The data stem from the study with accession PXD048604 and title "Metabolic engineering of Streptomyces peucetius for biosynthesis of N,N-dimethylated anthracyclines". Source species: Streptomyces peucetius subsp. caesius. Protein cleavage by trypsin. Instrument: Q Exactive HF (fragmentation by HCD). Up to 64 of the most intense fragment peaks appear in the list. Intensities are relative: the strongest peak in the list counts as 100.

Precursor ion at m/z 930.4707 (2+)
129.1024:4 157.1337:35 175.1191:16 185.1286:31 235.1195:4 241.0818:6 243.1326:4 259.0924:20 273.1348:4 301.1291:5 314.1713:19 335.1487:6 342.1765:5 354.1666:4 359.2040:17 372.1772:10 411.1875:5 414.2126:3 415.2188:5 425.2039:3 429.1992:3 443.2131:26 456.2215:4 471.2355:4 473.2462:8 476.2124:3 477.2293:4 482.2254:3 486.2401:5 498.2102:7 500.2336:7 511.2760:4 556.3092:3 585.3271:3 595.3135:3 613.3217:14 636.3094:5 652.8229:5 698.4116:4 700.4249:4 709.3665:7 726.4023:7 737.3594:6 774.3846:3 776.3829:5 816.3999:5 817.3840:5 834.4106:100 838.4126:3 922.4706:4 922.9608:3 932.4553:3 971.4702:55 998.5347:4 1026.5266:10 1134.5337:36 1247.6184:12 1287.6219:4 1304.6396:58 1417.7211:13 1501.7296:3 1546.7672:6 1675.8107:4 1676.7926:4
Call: AIEEIGLYHPTYNPSR (99%)
Mods: none | Formula: C84H126N22O26 | Theoretical neutral mass: 1858.9214 Da | From protein: Small ribosomal subunit protein bS16 (rpsP, A0ABY6ICD4) | Residues: 33-48 | Stretches of unproven order: A1-I2, P14-S15
Annotated peaks: 175.12 (y1 +R), 359.20 (y3 +PS), 473.25 (y4 +N), 636.31 (y5 +Y), 737.36 (y6 +T), 834.41 (y7 +P), 971.47 (y8 +H), 486.24 (y8++), 1134.53 (y9 +Y), 1247.62 (y10 +L), 1304.64 (y11 +G), 652.82 (y11++), 1417.72 (y12 +I), 709.37 (y12++), 1546.77 (y13 +E), 1675.81 (y14 +E), 838.41 (y14++), 185.13 (b2 +AI), 314.17 (b3 +E), 443.21 (b4 +E), 613.32 (b6 +IG), 726.40 (b7 +L), 1026.53 (b9 +YH), 1501.73 (b13), 342.18 (y3-NH3), 456.22 (y4-NH3), 816.40 (y7-H2O), 817.38 (y7-NH3), 477.23 (y8-H2O++), 1287.62 (y11-NH3), 425.20 (b4-H2O), 595.31 (b6-H2O), 157.13 (a2), 415.22 (a4), 585.33 (a6), 698.41 (a7), 998.53 (a9), 235.12 (int(HP)), 241.08 (int(EE-H2O)), 243.13 (int(IE)), 259.09 (int(EE)), 273.13 (int(YH-CO)), 301.13 (int(YH)), 354.17 (int(IEE-H2O)), 372.18 (int(IEE)), 414.21 (int(LYH)), 429.20 (int(EEIG)), 471.24 (int(GLYH)), 476.21 (int(PTYN))